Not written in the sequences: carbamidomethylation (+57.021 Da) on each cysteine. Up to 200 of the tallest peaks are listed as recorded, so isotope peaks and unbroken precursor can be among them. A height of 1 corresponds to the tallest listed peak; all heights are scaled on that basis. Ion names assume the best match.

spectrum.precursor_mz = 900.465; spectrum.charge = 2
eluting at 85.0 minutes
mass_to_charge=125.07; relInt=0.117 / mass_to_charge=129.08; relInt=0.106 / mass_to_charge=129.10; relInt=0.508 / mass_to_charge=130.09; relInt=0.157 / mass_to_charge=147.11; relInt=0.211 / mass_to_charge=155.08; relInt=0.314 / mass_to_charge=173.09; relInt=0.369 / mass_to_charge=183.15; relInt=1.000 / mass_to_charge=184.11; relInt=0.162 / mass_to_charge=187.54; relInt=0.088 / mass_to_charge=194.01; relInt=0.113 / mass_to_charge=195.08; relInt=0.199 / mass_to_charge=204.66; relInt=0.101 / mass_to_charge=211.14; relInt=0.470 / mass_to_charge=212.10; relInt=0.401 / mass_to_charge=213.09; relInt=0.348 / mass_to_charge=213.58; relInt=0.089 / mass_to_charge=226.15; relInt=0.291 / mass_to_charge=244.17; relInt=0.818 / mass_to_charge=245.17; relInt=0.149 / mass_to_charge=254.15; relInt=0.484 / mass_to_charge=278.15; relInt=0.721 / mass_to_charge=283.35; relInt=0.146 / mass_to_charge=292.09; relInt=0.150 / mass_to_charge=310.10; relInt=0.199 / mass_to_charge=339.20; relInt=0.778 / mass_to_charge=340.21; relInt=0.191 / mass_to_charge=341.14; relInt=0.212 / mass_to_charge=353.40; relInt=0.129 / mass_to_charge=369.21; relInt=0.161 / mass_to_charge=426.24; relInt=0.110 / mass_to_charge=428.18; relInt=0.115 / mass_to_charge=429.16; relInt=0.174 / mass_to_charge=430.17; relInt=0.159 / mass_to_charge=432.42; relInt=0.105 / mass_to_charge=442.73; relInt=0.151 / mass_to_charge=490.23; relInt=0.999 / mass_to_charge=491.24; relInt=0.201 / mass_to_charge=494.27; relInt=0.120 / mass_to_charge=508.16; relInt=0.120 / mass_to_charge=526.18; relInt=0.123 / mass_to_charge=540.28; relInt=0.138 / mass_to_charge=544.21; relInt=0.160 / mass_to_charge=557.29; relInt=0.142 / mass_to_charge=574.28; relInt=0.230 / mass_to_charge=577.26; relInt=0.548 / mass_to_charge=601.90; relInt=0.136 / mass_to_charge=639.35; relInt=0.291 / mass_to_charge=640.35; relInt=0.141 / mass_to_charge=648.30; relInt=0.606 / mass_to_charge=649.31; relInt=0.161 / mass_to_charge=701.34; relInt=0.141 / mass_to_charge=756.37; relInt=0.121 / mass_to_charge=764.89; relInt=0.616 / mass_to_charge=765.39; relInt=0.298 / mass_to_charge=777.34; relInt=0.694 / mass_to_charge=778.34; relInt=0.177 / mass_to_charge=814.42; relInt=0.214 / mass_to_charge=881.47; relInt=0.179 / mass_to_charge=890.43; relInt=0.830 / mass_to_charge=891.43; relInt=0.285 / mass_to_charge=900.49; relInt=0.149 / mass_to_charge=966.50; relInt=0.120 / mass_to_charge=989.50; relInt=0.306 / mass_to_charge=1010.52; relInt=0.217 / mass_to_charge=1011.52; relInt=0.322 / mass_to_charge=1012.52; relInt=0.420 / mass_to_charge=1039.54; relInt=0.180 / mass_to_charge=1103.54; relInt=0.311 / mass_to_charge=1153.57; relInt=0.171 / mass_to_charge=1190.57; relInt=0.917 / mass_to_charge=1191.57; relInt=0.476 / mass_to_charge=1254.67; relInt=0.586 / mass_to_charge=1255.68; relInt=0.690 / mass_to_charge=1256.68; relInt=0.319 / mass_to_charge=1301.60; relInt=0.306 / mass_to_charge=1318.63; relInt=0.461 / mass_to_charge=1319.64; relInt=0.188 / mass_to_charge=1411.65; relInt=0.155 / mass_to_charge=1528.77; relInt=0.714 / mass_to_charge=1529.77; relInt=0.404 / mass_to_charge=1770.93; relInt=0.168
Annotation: y1 = 147.11 | y2 = 278.15 | y4 = 490.23 | y5 = 577.26 | y6 = 648.30 | y7 = 777.34 | y8 = 890.43 | y9 = 989.50 | y10 = 1103.54 | y11 = 1190.57 | y12 = 1318.63 | y14 = 1528.77 | y14^2 = 764.89 | y15^2 = 814.42 | b2 = 173.09 | b4 = 369.21 | y1-H2O = 129.10 | y1-NH3 = 130.09 | y12-NH3 = 1301.60 | y14-NH3^2 = 756.37 | b2-H2O = 155.08 | b3-H2O = 254.15 | a3 = 244.17 | int(PL-CO) = 183.15 | int(PL) = 211.14 | int(PD) = 213.09 | int(PLQ) = 339.20 | int(PLQS) = 426.24 | int(PLQSN) = 540.28 | int(PLQSNV) = 639.35 | a3 M+1 = 245.17 | int(PLQ) M+1 = 340.21 | y4 M+1 = 491.24 | int(PLQSNV) M+1 = 640.35 | y6 M+1 = 649.31 | y14^2 M+1 = 765.39 | y7 M+1 = 778.34 | y8 M+1 = 891.43 | y11 M+1 = 1191.57 | y12 M+1 = 1319.64 | y14 M+1 = 1529.77
Putative peptide: ATVPLQSNVLEASPDMK
Probability correct: 0.99
Chemical formula: C77H130N20O27S; Theoretical neutral mass: 1798.9135 Da; Backbone bonds with an ion: 14 of 16; Measured neutral mass: 1798.915 Da

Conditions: Species sampled: Dicentrarchus labrax. Sample details: material: liver; time: 85 days of feeding. For digestion, trypsin was used. MS instrument: Q Exactive.